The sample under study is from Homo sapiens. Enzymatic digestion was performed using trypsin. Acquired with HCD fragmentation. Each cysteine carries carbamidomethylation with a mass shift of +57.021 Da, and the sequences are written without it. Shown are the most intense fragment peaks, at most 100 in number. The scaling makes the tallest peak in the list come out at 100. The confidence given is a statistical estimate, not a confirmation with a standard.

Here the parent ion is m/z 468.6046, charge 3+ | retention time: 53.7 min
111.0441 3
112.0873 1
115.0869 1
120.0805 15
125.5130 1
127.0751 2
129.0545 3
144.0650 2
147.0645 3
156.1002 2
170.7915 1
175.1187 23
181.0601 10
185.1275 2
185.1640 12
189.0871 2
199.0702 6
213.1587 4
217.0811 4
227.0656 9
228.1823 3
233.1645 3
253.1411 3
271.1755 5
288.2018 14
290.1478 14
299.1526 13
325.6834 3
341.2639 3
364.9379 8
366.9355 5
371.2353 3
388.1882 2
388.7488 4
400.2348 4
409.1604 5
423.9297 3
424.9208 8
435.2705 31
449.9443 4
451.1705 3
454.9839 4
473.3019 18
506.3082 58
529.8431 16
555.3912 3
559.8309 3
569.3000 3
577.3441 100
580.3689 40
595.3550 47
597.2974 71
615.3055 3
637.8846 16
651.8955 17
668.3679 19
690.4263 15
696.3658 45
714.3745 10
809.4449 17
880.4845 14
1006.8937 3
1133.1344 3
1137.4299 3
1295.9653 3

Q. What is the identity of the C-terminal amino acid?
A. Arginine (R).

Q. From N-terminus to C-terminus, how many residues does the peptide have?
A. Residues: 12.

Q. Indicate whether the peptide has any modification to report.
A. Nope.

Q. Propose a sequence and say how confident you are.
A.
1. EDTLRVLAAFLR	0.99

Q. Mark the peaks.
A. 112.0873 is Imm-R-NH3, 120.0805 is Imm-F, 175.1187 is y1, 185.1275 is int. LA, 185.1640 is int. VL-CO, 213.1587 is int. VL, 217.0811 is a2, 227.0656 is b2-H2O, 271.1755 is y2-NH3, 288.2018 is y2, 290.1478 is int. AAF, 299.1526 is b5-H2O^2+, 435.2705 is y3, 473.3019 is y8^2+, 506.3082 is y4, 529.8431 is y9^2+, 577.3441 is y5, 580.3689 is y10^2+, 597.2974 is b5-H2O, 615.3055 is b5, 637.8846 is y11^2+, 690.4263 is y6, 696.3658 is b6-H2O, 714.3745 is b6, 809.4449 is b7-H2O, 880.4845 is b8-H2O

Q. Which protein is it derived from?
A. Bcl-2-like protein 12 (BCL2L12, Q9HB09), residues 11 to 22.

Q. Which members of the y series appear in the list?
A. y1, y2, y3, y4, y5, y6, y8, y9, y10 and y11.